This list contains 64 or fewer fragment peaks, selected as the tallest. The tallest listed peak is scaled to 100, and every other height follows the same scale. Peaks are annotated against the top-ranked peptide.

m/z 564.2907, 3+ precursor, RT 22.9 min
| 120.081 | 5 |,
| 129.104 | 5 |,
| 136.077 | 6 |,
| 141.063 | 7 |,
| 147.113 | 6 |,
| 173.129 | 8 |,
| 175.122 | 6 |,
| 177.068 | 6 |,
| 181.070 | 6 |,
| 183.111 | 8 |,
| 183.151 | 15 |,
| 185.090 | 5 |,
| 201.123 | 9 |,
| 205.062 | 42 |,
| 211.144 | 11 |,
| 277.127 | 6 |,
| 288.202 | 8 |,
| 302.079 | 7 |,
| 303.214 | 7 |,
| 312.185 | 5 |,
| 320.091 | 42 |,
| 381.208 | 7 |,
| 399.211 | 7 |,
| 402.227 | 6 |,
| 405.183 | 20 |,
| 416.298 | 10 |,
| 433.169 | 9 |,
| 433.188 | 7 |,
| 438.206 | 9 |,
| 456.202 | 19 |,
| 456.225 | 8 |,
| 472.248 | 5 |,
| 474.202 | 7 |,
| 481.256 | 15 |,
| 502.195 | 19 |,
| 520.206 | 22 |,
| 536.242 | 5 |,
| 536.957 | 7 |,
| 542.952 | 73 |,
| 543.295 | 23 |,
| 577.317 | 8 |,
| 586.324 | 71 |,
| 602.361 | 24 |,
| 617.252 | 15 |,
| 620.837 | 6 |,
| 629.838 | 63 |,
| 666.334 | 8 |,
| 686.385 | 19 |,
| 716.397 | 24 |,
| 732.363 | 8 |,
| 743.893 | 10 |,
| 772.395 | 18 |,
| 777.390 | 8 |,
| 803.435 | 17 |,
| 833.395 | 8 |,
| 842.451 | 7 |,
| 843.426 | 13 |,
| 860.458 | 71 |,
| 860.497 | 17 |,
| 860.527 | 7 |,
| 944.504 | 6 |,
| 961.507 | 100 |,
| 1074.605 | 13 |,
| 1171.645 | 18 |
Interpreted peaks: [(129.104, "y1-H2O"), (147.113, "y1"), (173.129, "internal IS-CO"), (177.068, "a2"), (183.111, "internal IS-H2O"), (185.090, "internal SP"), (201.123, "internal IS"), (205.062, "b2"), (211.144, "internal PL"), (302.079, "b3-H2O"), (303.214, "y2"), (320.091, "b3"), (402.227, "y7²⁺"), (416.298, "y3"), (433.169, "b4"), (472.248, "y9-H2O²⁺"), (481.256, "y9²⁺"), (502.195, "b5-H2O"), (520.206, "b5"), (542.952, "parent-CH4SO³⁺"), (577.317, "y11-H2O²⁺"), (586.324, "y11²⁺"), (602.361, "y5"), (617.252, "b6"), (620.837, "y12-H2O²⁺"), (629.838, "y12²⁺"), (686.385, "y13²⁺"), (716.397, "y6"), (743.893, "y14²⁺"), (772.395, "y15²⁺"), (803.435, "y7"), (842.451, "y8-H2O"), (843.426, "y8-NH3"), (860.458, "y8"), (961.507, "y9"), (1074.605, "y10"), (1171.645, "y11")]
Proposed peptide: M(+15.99)GDISPLTGSNGEIRK
Assignment confidence: 0.99
PTMs: oxidation on M1
Calculated mass: 1689.8356 Da
Share of listed intensity explained: 77%
Bond coverage: 14 of 15
Order not shown by the fragments: G12-E13

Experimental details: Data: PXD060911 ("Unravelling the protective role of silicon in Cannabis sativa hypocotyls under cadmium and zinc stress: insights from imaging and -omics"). Sample origin: Cannabis sativa. The study asks how cadmium and zinc stress affect bast fibre formation in young hemp hypocotyls, and whether silicon protects against them. Plants were grown as control, silicon alone, cadmium, cadmium plus silicon, zinc, and zinc plus silicon, with 4 biological replicates each. Hypocotyl cell wall proteins were extracted in fractions and analysed by proteomics alongside microscopy. Sample conditions: material: hypocotyl; treatment: cadmium + silicon. The peptides come from proteins digested with trypsin. Acquired on TripleTOF 6600 with CID.